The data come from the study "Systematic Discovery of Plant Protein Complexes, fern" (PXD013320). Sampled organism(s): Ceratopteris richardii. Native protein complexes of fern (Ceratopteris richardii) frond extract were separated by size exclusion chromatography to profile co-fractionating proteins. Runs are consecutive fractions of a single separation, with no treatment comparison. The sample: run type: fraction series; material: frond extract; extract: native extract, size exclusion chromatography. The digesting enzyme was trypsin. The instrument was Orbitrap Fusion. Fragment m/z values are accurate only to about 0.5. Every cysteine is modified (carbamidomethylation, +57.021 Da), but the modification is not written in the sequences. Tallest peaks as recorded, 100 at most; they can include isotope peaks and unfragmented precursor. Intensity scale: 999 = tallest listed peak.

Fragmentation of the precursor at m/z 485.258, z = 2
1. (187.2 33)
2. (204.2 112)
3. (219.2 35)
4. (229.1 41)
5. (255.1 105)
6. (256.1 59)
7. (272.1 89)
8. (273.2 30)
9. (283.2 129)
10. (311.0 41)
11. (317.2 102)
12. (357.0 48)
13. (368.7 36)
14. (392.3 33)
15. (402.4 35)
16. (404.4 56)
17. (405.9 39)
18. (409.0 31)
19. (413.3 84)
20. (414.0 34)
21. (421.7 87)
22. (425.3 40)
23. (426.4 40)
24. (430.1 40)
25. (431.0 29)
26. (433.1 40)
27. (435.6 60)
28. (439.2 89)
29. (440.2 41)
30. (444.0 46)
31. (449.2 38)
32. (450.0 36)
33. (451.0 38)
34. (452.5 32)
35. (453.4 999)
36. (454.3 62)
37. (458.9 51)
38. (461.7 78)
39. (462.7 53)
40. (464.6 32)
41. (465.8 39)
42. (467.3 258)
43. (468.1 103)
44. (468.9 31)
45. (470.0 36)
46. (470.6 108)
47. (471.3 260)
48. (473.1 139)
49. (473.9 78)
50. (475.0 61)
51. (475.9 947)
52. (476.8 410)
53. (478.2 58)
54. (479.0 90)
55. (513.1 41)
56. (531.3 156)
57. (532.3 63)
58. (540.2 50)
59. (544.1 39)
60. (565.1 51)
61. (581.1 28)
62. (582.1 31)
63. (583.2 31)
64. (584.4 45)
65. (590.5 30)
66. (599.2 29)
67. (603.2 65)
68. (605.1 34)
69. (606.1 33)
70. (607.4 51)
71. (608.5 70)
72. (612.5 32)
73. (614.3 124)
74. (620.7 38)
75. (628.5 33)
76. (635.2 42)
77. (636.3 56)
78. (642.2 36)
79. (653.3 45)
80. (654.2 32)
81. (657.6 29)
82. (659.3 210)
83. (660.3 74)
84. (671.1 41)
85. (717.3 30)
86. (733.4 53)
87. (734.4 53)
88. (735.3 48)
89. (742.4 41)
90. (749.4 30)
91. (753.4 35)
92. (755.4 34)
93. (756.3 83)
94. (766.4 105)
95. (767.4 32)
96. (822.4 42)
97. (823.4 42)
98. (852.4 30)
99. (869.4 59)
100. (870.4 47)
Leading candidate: M(+15.99)YQTLLGK - 99%
Formula: C43H72N10O13S | Calculated monoisotopic mass: 968.5001 Da | Explained intensity: 28% | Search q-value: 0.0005 | Measured neutral mass: 968.501 Da
Peak assignments: [(204.2, "y2"), (283.2, "a2"), (317.2, "y3"), (413.3, "y4-NH3"), (439.2, "b3"), (475.9, "prec-H2O++"), (531.3, "y5"), (532.3, "y5 13C"), (540.2, "b4"), (653.3, "b5"), (659.3, "y6"), (660.3, "y6 13C"), (766.4, "b6"), (767.4, "b6 13C"), (823.4, "b7")]